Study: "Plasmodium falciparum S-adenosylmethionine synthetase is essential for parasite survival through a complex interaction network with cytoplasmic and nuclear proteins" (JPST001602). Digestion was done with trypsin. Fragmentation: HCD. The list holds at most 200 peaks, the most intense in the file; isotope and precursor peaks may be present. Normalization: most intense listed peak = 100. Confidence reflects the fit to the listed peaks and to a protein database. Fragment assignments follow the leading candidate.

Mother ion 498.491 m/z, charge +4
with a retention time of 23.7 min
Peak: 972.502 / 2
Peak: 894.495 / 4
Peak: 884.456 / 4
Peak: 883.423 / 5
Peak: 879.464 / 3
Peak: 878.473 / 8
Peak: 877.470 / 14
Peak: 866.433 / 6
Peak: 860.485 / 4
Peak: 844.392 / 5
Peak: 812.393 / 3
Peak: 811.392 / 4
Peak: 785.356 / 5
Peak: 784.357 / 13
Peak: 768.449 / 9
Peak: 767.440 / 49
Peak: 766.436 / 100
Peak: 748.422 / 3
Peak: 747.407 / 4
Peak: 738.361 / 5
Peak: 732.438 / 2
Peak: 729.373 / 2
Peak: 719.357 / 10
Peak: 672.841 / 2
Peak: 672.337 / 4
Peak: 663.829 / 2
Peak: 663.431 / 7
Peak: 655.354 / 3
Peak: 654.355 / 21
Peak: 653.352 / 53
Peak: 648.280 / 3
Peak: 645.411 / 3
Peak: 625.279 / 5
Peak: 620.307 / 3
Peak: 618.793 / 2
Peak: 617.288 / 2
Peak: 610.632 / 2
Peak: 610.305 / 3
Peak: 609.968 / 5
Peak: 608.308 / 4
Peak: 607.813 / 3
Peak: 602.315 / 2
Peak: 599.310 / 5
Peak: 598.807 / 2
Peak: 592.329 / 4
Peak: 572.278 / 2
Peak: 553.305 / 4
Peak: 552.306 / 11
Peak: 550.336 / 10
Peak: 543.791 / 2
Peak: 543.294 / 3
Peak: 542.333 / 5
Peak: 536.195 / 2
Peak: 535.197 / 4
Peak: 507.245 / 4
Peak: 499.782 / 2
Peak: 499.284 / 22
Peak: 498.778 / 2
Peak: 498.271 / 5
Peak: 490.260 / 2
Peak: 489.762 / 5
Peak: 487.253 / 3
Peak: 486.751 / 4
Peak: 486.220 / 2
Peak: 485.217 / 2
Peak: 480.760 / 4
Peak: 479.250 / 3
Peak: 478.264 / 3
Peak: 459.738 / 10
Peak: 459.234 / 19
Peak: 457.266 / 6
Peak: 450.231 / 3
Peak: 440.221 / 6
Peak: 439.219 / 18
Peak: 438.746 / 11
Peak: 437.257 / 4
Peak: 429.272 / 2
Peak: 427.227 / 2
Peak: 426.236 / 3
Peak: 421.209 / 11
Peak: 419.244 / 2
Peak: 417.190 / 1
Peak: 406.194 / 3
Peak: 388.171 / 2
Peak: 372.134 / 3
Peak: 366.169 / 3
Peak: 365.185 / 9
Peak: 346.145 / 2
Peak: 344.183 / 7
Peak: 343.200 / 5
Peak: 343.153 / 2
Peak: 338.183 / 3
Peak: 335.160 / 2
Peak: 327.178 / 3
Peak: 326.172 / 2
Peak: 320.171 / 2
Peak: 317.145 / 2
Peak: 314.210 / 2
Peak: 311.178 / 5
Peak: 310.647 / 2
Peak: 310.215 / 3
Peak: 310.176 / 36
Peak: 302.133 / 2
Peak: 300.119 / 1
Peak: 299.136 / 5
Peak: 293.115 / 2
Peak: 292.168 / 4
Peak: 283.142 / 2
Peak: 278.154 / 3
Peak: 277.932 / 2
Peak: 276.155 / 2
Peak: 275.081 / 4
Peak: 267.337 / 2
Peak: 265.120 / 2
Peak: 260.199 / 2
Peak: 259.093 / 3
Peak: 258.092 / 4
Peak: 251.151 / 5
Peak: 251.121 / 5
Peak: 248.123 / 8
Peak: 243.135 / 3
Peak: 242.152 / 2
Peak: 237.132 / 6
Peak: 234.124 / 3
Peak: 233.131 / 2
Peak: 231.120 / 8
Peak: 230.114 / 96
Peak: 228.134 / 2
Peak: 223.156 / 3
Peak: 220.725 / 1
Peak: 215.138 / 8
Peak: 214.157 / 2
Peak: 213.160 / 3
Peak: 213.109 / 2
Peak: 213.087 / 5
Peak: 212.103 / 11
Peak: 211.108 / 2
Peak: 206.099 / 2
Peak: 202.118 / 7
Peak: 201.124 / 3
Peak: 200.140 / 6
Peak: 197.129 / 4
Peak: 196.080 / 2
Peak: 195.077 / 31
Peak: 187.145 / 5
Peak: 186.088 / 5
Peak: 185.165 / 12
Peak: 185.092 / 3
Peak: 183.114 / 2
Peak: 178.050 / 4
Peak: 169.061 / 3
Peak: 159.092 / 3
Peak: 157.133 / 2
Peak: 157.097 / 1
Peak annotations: y2 +MK = 278.15; y3 +S = 365.19; y4 +I = 478.26; y6 +HN = 729.37; y7 +D = 844.39; y8 +K = 972.50; y8++ = 486.75; y9++ +I = 543.29; y10++ +E = 607.81; y11++ +E = 672.34; y15+++ = 609.97; b4 = 535.20; b5 +I = 648.28; y10-H2O++ = 598.81; y11-NH3++ = 663.83; a2 = 233.13; y8++ M+1 = 487.25; y9++ M+1 = 543.79; y15+++ M+1 = 610.31; y11++ M+1 = 672.84
Putative peptide: YPC(cam)NIEEIKDHNISMK
Conf.: good, 90%
Next best: none close
Modifications: carbamidomethylation on C3 | Chemical formula: C85H135N23O28S2 | Calculated mass: 1989.9288 Da | Share of listed intensity explained: 6% | Bonds covered: 11 of 15 | Neutral mass: 1989.935 Da | Stretches of unproven order: P2-N4, H11-N12, M15-K16
Likely co-fragmented peptide: TQITIEYK, charge 2, m/z 498.28; its peaks: b2 = 230.11; y2 = 310.18; b3 = 343.20; y3 = 439.22; y4 = 552.31; y5 = 653.35; y6 = 766.44; y7 = 894.50